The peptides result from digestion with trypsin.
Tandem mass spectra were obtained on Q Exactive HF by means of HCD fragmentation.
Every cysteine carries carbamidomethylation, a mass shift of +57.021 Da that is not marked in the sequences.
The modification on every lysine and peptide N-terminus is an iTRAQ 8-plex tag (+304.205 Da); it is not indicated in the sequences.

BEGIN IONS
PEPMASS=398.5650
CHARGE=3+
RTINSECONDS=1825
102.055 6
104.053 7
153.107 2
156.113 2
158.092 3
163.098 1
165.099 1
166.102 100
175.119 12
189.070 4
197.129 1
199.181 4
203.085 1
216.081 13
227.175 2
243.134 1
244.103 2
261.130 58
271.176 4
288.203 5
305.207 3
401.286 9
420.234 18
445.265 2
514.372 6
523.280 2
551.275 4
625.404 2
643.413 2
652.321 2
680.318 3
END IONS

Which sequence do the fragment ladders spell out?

The 3+ precursor ion, m/z 398.5650, has neutral mass 1192.673 Da.

y series | from C-terminus | start H2O + H+ (19.018):
y1 175.119: +156.101 = R
y2 288.203: +113.084 = L/I
y3 401.286: +113.083 = L/I
y4 514.372: +113.086 = L/I
y5 643.413: +129.041 = E
From the last y ion to the whole peptide (MH+): 550.27 = a gap (could be D + M, after taking off the terminal +304.21, in either order)

The b ions, taken from the N-terminus, build up from a proton (1.007):
b1 420.234: +419.227 = D with the terminal +304.21
b2 551.275: +131.041 = M
b3 680.318: +129.043 = E

The peptide in the match is DMEIILR, at 1192.679 Da by calculation. Telling L from I takes more than these masses.

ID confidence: 99%
Fragment matches:
mz,ion
102.055,imm. E
104.053,imm. M
158.092,y1-NH3+
175.119,y1+
271.176,y2-NH3+
288.203,y2+
401.286,y3+
420.234,b1+
514.372,y4+
523.280,a2+
551.275,b2+
625.404,y5-H2O+
643.413,y5+
652.321,a3+
680.318,b3+